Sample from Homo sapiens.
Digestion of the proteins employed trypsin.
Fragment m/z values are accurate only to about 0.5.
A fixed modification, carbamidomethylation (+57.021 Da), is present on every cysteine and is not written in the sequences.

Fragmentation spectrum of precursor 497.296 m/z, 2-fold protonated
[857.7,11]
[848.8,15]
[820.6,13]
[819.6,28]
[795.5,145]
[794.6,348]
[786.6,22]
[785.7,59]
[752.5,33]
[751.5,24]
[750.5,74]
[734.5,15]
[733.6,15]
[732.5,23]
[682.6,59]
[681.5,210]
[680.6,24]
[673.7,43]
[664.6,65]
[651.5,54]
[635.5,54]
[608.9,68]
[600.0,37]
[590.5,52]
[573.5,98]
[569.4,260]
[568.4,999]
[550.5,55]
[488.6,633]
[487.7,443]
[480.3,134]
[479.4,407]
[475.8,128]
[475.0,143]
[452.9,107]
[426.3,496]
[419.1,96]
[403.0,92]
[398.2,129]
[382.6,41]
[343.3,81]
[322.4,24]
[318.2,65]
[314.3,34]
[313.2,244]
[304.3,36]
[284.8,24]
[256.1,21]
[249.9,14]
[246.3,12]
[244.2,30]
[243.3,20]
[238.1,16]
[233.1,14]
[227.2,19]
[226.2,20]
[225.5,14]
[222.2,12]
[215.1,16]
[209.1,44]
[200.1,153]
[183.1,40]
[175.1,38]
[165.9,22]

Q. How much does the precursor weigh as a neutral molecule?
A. In daltons, 992.577, from (m/z − 1.00728) × 2.

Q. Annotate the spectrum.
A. 175.1 y_1; 183.1 b_2-17; 200.1 b_2; 284.8 y_5^2; 313.2 b_3; 343.3 y_3; 426.3 b_4; 488.6 p-18^2; 568.4 y_5; 569.4 y_5 M+1; 651.5 b_6; 681.5 y_6; 682.6 y_6 M+1; 794.6 y_7; 795.5 y_7 M+1; 819.6 b_8; 820.6 b_8 M+1

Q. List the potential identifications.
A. {"AQLLPQPAR": 0.99}